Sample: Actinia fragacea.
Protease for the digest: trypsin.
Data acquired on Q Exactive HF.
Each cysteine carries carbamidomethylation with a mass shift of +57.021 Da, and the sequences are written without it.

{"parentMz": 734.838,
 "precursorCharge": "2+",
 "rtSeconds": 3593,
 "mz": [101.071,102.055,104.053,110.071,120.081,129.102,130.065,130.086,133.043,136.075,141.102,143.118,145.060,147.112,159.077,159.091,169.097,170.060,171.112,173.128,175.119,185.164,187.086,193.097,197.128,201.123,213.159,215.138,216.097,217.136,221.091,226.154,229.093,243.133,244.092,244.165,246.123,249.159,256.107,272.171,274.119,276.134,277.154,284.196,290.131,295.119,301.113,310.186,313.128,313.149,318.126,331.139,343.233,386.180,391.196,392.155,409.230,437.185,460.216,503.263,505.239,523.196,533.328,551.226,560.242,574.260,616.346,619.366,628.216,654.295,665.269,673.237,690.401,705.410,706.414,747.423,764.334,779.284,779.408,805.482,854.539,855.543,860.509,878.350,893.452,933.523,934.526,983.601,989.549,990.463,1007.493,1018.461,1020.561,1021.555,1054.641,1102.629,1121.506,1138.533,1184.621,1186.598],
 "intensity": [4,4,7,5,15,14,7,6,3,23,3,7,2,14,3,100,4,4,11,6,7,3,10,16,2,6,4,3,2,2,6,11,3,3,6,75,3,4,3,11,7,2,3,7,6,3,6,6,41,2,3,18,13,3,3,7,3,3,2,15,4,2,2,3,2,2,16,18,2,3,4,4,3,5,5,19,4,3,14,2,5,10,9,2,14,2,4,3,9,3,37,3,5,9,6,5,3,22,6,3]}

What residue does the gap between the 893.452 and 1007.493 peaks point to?
Measured gap 114.041 versus residue mass 114.043: a match to asparagine (N).

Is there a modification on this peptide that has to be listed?
No.

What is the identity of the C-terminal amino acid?
Residue: lysine (K).

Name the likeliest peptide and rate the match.
GSWMNNYLCVPK, 99%

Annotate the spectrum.
mz,ion
147.112,y1
244.165,y2
343.233,y3
503.263,y4
616.346,y5
779.408,y6
893.452,y7
1007.493,y8
1138.533,y9
145.060,b2
331.139,b3
129.102,y1-H2O
130.086,y1-NH3
226.154,y2-H2O
990.463,y8-NH3
1121.506,y9-NH3
654.295,y10-NH3 2+
313.128,b3-H2O
673.237,b6-NH3
197.128,int(VP)
229.093,int(NN)
246.123,int(SW-CO)
249.159,int(YL-CO)
256.107,int(SW-H2O)
274.119,int(SW)
277.154,int(YL)
290.131,int(WM-CO)
318.126,int(WM)
391.196,int(NYL)
392.155,int(NNY)
437.185,int(YLC)
505.239,int(NNYL)
523.196,int(MNNY)
551.226,int(NYLC)
104.053,imm M
133.043,imm C(cam)
136.075,imm Y
159.091,imm W
Probable second peptide in the scan: GYTDCCQTLIELGAPLHPR (3+, m/z 734.36): y1 175.119, b2 221.091, y2 272.171, y3 409.230, y5 619.366, y6 690.401, y7 747.423, y8 860.509, y9 989.549, y10 1102.629